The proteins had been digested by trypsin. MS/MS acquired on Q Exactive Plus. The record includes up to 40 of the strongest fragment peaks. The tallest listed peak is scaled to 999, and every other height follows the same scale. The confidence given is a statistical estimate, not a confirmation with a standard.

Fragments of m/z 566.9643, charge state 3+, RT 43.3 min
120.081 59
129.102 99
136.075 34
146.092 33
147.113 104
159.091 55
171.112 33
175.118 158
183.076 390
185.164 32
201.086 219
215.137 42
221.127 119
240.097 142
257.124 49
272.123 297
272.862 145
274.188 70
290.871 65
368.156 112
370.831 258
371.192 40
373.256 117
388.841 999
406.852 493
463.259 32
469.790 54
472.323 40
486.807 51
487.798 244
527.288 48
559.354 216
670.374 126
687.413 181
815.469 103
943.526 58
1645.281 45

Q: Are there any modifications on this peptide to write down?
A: Yes, specifically acetylation on the N-terminus.

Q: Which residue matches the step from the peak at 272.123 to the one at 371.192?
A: Gap 99.069: valine (V), residue mass 99.068.

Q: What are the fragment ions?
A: 175.118: y1 +R, 274.188: y2 +V, 373.256: y3 +V, 472.323: y4 +V, 559.354: y5 +S, 687.413: y6 +Q, 815.469: y7 +Q, 943.526: y8 +Q, 201.086: b2 +[Acetyl]-SA, 272.123: b3 +A, 371.192: b4 +V, 463.259: y8-H2O 2+, 527.288: y9-H2O 2+, 183.076: b2-H2O

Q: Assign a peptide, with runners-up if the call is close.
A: [Acetyl]-SAAVEQQQQQSVVVR
Confidence: very strong, 99%

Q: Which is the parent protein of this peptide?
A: Perilipin (plin2.S, A0A8J1LRV4), residues 2 to 16.